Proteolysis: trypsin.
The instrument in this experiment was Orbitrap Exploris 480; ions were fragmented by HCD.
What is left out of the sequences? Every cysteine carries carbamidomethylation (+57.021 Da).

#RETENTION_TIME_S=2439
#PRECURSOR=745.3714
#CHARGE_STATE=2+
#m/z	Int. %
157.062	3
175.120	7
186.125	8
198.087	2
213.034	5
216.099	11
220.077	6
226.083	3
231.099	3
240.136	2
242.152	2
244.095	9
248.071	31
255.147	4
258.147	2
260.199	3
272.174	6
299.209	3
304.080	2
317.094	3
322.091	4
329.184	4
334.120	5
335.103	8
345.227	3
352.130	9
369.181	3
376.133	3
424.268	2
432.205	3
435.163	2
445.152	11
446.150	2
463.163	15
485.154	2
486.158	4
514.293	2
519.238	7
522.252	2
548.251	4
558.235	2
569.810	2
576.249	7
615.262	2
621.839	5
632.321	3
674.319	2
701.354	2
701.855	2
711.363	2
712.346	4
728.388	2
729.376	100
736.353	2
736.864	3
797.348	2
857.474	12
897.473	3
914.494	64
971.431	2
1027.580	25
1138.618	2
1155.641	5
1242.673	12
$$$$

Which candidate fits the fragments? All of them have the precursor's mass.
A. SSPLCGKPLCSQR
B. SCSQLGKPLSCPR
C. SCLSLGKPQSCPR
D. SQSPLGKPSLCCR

(B)
Match counts for b and y ions: 2 for A, 18 for B, 8 for C and 3 for D.

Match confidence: 99%
Assigned peaks: 175.120 is y1 | 272.174 is y2 | 432.205 is y3 | 519.238 is y4 | 632.321 is y5 | 729.376 is y6 | 857.474 is y7 | 914.494 is y8 | 1027.580 is y9 | 514.293 is y9²⁺ | 1155.641 is y10 | 1242.673 is y11 | 621.839 is y11²⁺ | 701.855 is y12²⁺ | 248.071 is b2 | 335.103 is b3 | 463.163 is b4 | 576.249 is b5 | 255.147 is y2-NH3 | 711.363 is y6-H2O | 712.346 is y6-NH3 | 897.473 is y8-NH3 | 1138.618 is y10-NH3 | 569.810 is y10-NH3²⁺ | 317.094 is b3-H2O | 445.152 is b4-H2O | 558.235 is b5-H2O | 615.262 is b6-H2O | 220.077 is a2 | 548.251 is a5 | 736.864 is p-NH3²⁺ | 186.125 is int(GK) | 198.087 is int(SQ-H2O) | 216.099 is int(SQ) | 242.152 is int(QL) | 299.209 is int(LGK) | 329.184 is int(SQL) | 376.133 is int(CSQ)